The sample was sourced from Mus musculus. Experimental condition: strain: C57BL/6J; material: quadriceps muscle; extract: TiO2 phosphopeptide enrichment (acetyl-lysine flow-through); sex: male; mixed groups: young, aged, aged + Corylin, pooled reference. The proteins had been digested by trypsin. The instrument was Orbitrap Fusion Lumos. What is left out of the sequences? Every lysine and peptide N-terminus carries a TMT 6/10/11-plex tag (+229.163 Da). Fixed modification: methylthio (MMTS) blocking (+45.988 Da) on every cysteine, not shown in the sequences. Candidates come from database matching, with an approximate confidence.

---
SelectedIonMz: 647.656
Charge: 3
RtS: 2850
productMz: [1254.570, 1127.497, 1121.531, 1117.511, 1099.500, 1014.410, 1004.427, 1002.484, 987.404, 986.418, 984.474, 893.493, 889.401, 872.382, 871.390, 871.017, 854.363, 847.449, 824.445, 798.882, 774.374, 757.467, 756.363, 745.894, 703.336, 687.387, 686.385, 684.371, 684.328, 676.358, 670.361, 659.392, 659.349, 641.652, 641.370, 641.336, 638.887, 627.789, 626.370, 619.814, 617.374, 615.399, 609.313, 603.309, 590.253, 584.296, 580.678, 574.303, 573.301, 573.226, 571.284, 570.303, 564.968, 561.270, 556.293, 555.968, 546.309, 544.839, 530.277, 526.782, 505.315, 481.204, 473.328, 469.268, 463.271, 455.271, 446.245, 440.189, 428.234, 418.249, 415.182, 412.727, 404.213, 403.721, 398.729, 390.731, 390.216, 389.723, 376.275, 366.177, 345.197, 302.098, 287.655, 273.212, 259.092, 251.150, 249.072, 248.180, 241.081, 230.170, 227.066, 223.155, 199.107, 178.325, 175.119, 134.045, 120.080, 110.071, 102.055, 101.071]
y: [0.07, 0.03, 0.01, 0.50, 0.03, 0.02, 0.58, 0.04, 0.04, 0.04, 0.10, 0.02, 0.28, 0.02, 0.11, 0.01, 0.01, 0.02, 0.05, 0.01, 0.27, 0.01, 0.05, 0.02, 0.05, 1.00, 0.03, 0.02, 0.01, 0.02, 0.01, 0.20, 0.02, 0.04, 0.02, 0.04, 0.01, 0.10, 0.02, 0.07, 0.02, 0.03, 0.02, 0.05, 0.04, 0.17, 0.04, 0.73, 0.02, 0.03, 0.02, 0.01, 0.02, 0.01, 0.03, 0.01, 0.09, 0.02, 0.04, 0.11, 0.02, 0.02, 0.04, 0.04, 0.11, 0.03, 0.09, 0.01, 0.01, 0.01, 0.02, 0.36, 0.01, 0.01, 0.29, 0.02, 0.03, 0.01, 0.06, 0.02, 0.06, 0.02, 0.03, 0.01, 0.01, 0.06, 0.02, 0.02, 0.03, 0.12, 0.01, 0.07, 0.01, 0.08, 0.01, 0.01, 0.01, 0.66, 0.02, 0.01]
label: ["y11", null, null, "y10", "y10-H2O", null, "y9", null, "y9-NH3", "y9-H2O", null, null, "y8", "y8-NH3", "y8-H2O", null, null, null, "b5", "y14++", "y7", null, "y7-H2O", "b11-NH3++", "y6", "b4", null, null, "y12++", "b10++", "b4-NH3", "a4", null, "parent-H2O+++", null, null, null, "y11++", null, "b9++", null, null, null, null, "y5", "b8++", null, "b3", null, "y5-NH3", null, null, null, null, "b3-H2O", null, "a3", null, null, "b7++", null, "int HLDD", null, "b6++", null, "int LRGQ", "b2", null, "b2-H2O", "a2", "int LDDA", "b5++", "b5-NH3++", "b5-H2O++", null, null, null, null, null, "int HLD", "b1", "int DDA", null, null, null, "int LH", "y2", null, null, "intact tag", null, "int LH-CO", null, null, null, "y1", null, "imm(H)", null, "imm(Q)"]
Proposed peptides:
1. DTQLHLDDALRGQDD (prob. 0.99)
Elemental formula: C77[13C]4H130N23[15N]O31; Intensity explained: 80%; Bond coverage: 12 of 14; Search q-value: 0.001; Organism: Mus musculus; Observed mass: 1939.946 Da; Cleavage: one end was not made by the enzyme; Residues whose order the peaks leave open: R11-Q13